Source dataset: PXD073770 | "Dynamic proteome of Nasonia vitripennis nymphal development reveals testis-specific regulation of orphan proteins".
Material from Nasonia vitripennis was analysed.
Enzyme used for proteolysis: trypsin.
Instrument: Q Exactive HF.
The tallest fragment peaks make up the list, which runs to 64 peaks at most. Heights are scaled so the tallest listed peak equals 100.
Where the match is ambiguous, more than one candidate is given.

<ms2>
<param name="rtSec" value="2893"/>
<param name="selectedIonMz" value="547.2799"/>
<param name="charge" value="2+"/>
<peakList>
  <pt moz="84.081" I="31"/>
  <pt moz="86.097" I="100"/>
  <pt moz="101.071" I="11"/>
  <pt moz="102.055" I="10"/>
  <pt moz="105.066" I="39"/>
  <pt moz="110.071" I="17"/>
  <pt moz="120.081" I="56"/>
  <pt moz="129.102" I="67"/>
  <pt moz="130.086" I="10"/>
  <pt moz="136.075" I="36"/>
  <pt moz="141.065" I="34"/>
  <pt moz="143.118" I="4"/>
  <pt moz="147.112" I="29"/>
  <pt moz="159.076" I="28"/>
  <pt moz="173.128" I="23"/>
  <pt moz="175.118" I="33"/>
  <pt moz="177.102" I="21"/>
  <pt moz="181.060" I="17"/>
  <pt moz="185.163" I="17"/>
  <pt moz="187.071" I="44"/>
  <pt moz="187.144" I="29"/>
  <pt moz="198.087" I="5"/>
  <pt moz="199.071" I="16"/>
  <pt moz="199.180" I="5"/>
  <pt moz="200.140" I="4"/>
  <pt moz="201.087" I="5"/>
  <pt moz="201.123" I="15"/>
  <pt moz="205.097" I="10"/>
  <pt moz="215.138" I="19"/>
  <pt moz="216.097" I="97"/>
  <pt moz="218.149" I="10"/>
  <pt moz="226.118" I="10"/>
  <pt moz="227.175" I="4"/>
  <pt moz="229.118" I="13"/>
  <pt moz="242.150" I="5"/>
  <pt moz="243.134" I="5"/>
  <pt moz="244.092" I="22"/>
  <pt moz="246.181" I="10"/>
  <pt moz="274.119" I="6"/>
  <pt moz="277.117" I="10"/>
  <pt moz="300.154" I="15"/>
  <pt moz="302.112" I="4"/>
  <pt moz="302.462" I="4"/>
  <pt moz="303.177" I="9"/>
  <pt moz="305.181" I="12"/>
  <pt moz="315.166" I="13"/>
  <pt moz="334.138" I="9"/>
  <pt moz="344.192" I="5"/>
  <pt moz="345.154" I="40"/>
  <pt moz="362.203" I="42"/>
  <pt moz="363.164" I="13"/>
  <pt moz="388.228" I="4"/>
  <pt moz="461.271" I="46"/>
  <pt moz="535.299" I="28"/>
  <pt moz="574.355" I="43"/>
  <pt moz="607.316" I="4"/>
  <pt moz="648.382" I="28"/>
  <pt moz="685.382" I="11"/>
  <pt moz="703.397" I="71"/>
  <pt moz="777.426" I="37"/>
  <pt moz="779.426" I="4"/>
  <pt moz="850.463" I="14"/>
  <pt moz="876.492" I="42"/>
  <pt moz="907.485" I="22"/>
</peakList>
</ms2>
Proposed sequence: ADGFEIVGSAK (0.99)
PTMs: none
Formula: C48H76N12O17
Precursor error: +0.1 ppm
Bond coverage: 9 of 10
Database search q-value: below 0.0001
Protein: Uncharacterized protein (A0A7M7H5T0)
Taxon: Nasonia vitripennis
Measured neutral mass: 1092.545 Da
Peak labels:
imm. K-NH3: 84.08
imm. L/I: 86.10
imm. E: 102.06
imm. F: 120.08
y1-H2O: 129.10
y1-NH3: 130.09
y1: 147.11
a2: 159.08
int. GF-CO: 177.10
b2: 187.07
y2-H2O: 200.14
y2-NH3: 201.12
int. GF: 205.10
int. EI-CO: 215.14
a3: 216.10
y2: 218.15
int. EI: 243.13
b3: 244.09
int. FE: 277.12
y3: 305.18
int. GFE: 334.14
y4-H2O: 344.19
y4: 362.20
y5: 461.27
y6: 574.36
y7-H2O: 685.38
y7: 703.40
y8: 850.46
y9: 907.49
Probably co-isolated: SQVEIFVNR/2 at m/z 546.30, with y1 175.12, b3 315.17, y3 388.23, y4 535.30, y5 648.38, y6 777.43, y7 876.49